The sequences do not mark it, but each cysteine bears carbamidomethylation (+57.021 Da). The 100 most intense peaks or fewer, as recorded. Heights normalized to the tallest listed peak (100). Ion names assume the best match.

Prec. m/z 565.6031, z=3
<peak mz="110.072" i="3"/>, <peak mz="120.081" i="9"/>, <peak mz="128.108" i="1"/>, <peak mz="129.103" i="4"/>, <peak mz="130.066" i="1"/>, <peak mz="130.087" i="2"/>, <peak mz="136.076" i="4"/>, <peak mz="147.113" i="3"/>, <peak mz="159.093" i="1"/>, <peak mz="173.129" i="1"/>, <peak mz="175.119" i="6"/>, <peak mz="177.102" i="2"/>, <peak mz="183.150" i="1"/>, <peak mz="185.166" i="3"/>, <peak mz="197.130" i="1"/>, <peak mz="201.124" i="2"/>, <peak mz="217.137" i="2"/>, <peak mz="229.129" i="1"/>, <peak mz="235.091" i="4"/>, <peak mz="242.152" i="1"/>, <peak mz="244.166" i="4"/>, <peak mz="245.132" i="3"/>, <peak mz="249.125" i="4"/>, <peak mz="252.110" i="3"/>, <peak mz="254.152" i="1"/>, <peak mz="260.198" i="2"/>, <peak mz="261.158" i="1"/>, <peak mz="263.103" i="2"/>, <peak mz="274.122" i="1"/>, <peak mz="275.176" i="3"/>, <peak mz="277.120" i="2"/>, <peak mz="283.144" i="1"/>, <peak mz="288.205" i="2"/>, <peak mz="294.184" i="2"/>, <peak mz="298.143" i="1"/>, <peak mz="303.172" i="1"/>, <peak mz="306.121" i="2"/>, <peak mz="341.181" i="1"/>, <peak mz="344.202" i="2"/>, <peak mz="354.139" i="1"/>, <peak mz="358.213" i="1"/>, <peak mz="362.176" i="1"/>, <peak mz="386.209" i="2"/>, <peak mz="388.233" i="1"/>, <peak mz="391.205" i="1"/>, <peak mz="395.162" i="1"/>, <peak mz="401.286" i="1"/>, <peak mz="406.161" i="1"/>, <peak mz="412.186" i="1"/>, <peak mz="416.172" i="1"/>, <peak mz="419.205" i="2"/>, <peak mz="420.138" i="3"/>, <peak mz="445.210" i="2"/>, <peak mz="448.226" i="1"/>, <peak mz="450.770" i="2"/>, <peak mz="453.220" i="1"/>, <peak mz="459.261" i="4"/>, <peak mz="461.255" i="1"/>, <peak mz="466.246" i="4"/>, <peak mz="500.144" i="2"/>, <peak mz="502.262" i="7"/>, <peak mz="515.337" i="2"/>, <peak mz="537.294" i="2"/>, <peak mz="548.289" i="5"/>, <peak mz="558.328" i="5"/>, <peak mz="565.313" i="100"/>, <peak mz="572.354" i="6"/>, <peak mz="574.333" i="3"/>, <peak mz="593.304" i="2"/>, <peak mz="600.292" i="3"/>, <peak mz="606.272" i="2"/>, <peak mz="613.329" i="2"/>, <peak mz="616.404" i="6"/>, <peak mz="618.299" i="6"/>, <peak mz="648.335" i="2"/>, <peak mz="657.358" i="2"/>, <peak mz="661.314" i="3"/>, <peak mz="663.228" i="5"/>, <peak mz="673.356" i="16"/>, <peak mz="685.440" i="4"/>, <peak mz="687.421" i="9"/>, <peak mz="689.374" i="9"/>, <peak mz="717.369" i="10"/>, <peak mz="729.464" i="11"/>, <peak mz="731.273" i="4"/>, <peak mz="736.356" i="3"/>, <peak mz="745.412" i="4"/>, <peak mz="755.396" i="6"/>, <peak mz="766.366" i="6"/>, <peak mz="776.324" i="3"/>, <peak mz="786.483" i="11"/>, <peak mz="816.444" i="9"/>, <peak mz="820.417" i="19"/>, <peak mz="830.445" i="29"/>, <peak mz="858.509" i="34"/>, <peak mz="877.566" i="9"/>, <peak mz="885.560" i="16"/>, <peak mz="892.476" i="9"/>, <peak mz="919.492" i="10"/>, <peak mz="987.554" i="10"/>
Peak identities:
y1 +K	147.113
y2 +P	244.166
y3 +N	358.213
y4 +T	459.261
y5 +V	558.328
y6 +D	673.356
y7 +F	820.417
y8 +V	919.492
b6	663.228
b7 +L	776.324
y1-H2O	129.103
y1-NH3	130.087
y3-NH3	341.181
immonium F	120.081
Rank 1: GADCCVLVFDVTNPK
Estimated probability: 0.99
Modified residues: only the fixed ones
Molecular formula: C72H115N19O24S2
Matched intensity: 16%
Observed mass: 1693.787 Da

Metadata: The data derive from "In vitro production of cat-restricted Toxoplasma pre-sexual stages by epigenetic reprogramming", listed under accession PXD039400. Species listed for the study: Homo sapiens and Toxoplasma gondii RH. The sample: strain: RH AP2XII-1 mAID / AP2XI-2 mAID; material: infected human foreskin fibroblast cells; genotype: AP2XII-1 and AP2XI-2 conditional double knockdown (auxin-inducible degron); treatment: indole-3-acetic acid (AP2 depletion); time: 48 h; medium: DMEM with 10% fetal bovine serum. Protein digestion was performed with trypsin. Tandem mass spectra were obtained on Q Exactive HF.